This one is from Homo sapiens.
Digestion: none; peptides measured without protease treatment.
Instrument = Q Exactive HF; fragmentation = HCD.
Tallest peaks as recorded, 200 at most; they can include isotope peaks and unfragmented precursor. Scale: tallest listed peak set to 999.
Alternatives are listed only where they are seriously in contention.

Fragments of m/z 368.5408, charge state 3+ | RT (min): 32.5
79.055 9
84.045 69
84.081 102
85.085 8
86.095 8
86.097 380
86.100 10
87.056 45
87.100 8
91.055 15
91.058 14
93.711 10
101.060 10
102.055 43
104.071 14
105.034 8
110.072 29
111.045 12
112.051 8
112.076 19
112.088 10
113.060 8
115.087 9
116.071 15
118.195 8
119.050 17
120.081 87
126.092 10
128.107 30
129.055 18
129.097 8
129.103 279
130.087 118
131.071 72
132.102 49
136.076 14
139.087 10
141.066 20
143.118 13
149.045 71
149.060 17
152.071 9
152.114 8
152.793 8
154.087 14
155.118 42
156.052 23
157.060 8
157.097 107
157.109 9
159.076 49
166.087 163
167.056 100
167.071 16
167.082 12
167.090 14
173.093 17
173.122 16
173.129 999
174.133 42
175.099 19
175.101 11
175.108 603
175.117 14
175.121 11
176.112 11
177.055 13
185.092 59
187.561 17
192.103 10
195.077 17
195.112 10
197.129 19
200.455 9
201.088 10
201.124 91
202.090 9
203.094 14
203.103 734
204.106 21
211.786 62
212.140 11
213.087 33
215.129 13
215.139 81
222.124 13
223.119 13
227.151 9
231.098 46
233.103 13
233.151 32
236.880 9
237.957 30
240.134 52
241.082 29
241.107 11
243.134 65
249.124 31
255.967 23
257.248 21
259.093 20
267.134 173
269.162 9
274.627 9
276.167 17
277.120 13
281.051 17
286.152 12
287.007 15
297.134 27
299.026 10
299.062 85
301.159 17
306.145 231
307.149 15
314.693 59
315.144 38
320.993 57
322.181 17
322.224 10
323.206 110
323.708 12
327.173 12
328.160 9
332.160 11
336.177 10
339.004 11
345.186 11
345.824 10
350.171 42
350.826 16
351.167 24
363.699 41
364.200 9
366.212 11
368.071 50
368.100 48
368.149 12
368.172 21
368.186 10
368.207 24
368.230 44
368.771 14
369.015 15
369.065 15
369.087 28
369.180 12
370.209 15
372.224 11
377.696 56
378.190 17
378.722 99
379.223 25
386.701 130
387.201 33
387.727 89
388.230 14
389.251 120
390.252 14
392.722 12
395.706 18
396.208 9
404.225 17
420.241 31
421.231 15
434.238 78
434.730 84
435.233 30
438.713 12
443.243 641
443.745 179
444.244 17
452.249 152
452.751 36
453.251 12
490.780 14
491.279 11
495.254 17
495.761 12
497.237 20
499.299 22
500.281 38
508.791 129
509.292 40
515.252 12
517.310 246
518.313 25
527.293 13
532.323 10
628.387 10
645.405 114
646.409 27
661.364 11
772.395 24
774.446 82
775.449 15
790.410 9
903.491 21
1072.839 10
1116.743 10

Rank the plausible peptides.
SLEEKQRTL - confident, 99%

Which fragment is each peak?
84.045 -> imm E-H2O; 84.081 -> imm K-NH3; 85.085 -> imm K-NH3 13C; 86.097 -> imm L/I; 87.100 -> imm L/I 13C; 102.055 -> imm E; 112.088 -> imm R-NH3; 132.102 -> y1+; 173.129 -> a2+; 174.133 -> a2+ 13C; 201.124 -> b2+; 215.139 -> y2-H2O+; 231.098 -> int(EE-CO); 233.151 -> y2+; 241.082 -> int(EE-H2O); 243.134 -> int(LE); 259.093 -> int(EE); 314.693 -> y5-NH3++; 323.206 -> y5++; 323.708 -> y5++ 13C; 372.224 -> y3-NH3+; 378.722 -> y6-H2O++; 379.223 -> y6-H2O++ 13C; 387.727 -> y6++; 388.230 -> y6++ 13C; 389.251 -> y3+; 390.252 -> y3+ 13C; 443.243 -> y7-H2O++; 443.745 -> y7-H2O++ 13C; 444.244 -> y7-H2O++ 13C2; 452.249 -> y7++; 452.751 -> y7++ 13C; 453.251 -> y7++ 13C2; 499.299 -> y4-H2O+; 500.281 -> y4-NH3+; 508.791 -> y8++; 509.292 -> y8++ 13C; 517.310 -> y4+; 518.313 -> y4+ 13C; 645.405 -> y5+; 646.409 -> y5+ 13C; 774.446 -> y6+; 775.449 -> y6+ 13C; 903.491 -> y7+

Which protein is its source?
ESF1 homolog (ESF1, Q9H501), residues 180 to 188.

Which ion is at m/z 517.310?
The identity of the m/z 517.310 peak is y4+: the last 4 residues (QRTL), charge 1+.

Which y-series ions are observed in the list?
y1, y2, y3, y4, y5, y6, y7 and y8.